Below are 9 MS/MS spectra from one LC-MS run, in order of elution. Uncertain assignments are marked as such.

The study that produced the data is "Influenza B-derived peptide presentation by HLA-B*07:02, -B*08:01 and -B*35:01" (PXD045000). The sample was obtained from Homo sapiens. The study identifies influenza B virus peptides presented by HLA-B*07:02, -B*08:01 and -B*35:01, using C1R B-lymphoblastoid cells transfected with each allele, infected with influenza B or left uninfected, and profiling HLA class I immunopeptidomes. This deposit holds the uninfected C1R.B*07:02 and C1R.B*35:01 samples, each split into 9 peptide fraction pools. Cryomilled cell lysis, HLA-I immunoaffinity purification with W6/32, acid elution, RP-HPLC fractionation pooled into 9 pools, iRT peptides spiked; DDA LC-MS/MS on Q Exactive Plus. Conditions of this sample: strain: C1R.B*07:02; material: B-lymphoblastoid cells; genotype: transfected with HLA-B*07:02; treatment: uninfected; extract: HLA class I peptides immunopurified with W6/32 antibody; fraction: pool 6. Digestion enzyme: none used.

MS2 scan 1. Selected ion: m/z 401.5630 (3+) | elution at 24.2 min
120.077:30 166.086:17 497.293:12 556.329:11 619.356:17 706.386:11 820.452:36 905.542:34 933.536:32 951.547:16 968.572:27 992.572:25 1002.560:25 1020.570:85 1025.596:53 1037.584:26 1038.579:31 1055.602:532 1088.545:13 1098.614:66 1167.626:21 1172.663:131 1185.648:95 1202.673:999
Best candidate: SPRRSPRISF, probability 90%
Calculated mass: 1201.6680 Da
Share of listed intensity explained: 57%
Protein: Sororin (CDCA5, Q96FF9)
Observed mass: 1201.667 Da
Assigned peaks:
parent	1202.673
b_9-NH3	1020.570
y_9-NH3	1098.614
b_7-NH3	820.452
b_8-NH3	933.536
b_9 isotope	1038.579
b_9	1037.584
y_1	166.086
y_5	619.356
b_4	497.293
y_6	706.386

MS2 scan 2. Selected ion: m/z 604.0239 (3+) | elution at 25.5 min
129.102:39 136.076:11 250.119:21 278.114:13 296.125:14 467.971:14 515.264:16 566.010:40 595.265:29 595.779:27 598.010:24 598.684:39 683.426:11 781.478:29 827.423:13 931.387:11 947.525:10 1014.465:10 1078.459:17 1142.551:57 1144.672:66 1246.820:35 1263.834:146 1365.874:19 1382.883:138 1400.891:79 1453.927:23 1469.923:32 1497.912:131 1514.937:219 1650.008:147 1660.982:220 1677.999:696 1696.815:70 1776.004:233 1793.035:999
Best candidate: RQLNLRLLKKHNYN, probability 90%
Calculated mass: 1809.0486 Da
Share of listed intensity explained: 50%
Protein: Next to BRCA1 gene 1 protein (NBR1, Q14596)
Observed mass: 1809.050 Da
Assigned peaks:
b_13	1677.999
b_13-NH3	1660.982
b_12	1514.937
a_13	1650.008
b_10	1263.834
b_11-H2O	1382.883
b_12-NH3	1497.912
b_11	1400.891
b_6	781.478
y_2	296.125
y_2-H2O	278.114
Y immonium	136.076

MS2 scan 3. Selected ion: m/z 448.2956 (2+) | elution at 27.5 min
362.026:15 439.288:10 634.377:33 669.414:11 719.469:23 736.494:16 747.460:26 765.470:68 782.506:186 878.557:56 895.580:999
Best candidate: LPRRGALL, probability 60%
Observed mass: 894.577 Da
Assigned peaks:
parent	895.580
y_7	782.506
y_7-NH3	765.470
b_6-NH3	634.377
b_7-NH3	747.460
parent-H2O^2	439.288

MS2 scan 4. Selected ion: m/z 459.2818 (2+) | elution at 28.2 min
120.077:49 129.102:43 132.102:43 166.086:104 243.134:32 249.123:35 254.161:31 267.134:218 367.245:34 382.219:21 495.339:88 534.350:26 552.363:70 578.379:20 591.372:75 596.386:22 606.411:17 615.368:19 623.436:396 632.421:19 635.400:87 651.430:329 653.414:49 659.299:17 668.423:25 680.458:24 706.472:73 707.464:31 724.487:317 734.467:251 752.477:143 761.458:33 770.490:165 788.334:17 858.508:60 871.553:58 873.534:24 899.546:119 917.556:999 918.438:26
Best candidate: RPLKGVTF, probability 99%
Calculated mass: 916.5494 Da
Share of listed intensity explained: 73%
Protein: Uncharacterized protein C2orf74 (C2orf74, A8MZ97)
Observed mass: 916.549 Da
Assigned peaks:
parent	917.556
a_6	623.436
b_6	651.430
a_7	724.487
b_7-H2O	734.467
y_2	267.134
b_7	752.477
y_1	166.086
b_4	495.339
b_5	552.363
y_2-H2O	249.123
b_3	367.245
y_7	761.458
b_2	254.161
b_5-H2O	534.350

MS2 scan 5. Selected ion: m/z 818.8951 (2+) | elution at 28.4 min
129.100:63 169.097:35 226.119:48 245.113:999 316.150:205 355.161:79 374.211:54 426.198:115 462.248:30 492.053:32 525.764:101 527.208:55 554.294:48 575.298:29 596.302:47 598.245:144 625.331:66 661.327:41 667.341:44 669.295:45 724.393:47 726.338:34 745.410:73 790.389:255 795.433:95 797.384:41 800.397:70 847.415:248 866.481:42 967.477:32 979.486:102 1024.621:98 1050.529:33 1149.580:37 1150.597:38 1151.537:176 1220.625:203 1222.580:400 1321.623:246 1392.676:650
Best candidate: GDPQEAKPQEAAVAPE, probability 99%
Calculated mass: 1635.7740 Da
Share of listed intensity explained: 69%
Protein: Myristoylated alanine-rich C-kinase substrate (MARCKS, P29966)
Observed mass: 1635.776 Da
Assigned peaks:
y_2	245.113
b_14	1392.676
b_12	1222.580
y_15^2	790.389
b_13	1321.623
y_3	316.150
b_11	1151.537
b_6	598.245
int. PQEA	426.198
int. PQE	355.161
b_5	527.208
int. PQ	226.119
int. PQEAK	554.294
int. PQEAAV	596.302
b_13^2	661.327
int. AP	169.097
b_7	726.338

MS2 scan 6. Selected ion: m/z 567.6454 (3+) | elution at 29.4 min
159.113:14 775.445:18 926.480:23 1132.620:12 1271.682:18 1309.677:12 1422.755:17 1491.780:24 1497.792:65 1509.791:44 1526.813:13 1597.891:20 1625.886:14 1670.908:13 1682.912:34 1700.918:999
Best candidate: SVSRPGRGEPRFISVG, probability 90%
Calculated mass: 1699.9118 Da
Share of listed intensity explained: 94%
Observed mass: 1699.914 Da
Assigned peaks:
parent	1700.918
y_14-NH3	1497.792
b_14-NH3	1509.791
b_9	926.480
a_15	1597.891
y_7	775.445
y_12	1271.682
b_13-NH3	1422.755
b_15	1625.886
a_2	159.113
b_14	1526.813
b_12-NH3	1309.677

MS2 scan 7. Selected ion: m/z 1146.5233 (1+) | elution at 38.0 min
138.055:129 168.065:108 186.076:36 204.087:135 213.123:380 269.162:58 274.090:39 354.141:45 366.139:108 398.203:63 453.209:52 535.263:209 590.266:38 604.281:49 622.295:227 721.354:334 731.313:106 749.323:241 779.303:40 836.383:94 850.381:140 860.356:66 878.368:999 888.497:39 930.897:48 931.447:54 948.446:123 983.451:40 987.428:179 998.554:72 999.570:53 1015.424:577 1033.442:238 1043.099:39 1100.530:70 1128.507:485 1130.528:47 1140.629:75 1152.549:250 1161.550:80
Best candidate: YFDVSHEHL, probability 99%
Calculated mass: 1145.5142 Da
Share of listed intensity explained: 62%
Protein: Insulin-degrading enzyme (IDE, P14735)
Observed mass: 1145.516 Da
Assigned peaks:
b_7	878.368
b_8	1015.424
parent-H2O	1128.507
y_6	721.354
b_6	749.323
y_5	622.295
y_4	535.263
a_8	987.428
b_6-H2O	731.313
y_7	836.383
b_7-H2O	860.356
y_3	398.203
y_2	269.162
int. VSHE	453.209
y_5-H2O	604.281
int. SHE	354.141
y_8	983.451

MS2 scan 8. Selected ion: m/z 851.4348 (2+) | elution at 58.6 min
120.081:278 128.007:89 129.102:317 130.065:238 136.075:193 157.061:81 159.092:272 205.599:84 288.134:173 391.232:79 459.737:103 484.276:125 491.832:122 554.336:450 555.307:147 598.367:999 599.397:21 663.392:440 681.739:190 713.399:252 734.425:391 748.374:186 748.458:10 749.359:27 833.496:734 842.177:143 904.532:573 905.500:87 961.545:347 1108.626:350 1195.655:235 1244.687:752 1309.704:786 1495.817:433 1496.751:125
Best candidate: GPRPAAIAVAGFSNWTS, probability 90%
Calculated mass: 1700.8635 Da
Share of listed intensity explained: 47%
Protein: Solute carrier family 2, facilitated glucose transporter member 1 (SLC2A1, P11166)
Observed mass: 1700.855 Da
Assigned peaks:
b_14	1309.704
b_9	833.496
b_10	904.532
b_7	663.392
b_8	734.425
b_12	1108.626
b_11	961.545
F immonium	120.081
W immonium	159.092
b_13	1195.655
int. WT	288.134

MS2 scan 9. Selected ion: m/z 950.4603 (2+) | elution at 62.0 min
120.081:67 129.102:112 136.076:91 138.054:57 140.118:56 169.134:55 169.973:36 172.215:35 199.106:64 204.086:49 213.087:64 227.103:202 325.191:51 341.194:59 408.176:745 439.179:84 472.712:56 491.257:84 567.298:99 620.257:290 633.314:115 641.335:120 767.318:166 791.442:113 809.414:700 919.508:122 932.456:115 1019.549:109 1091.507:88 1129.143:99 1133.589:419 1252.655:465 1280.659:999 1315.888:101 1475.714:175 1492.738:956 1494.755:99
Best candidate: SPREPLEPLNFPDPEY, probability 90%
Calculated mass: 1898.9050 Da
Share of listed intensity explained: 74%
Protein: Centrosomal P4.1-associated protein (CPAP, Q9HC77)
Observed mass: 1898.906 Da
Assigned peaks:
b_11	1280.659
b_13	1492.738
y_3	408.176
b_7	809.414
b_10	1133.589
y_5	620.257
int. EP	227.103
b_13-NH3	1475.714
y_6	767.318
b_9	1019.549
b_5	567.298
Y immonium	136.076
y_9	1091.507
int. PDPE	439.179
F immonium	120.081
int. PD	213.087
int. EP-CO	199.106
b_3	341.194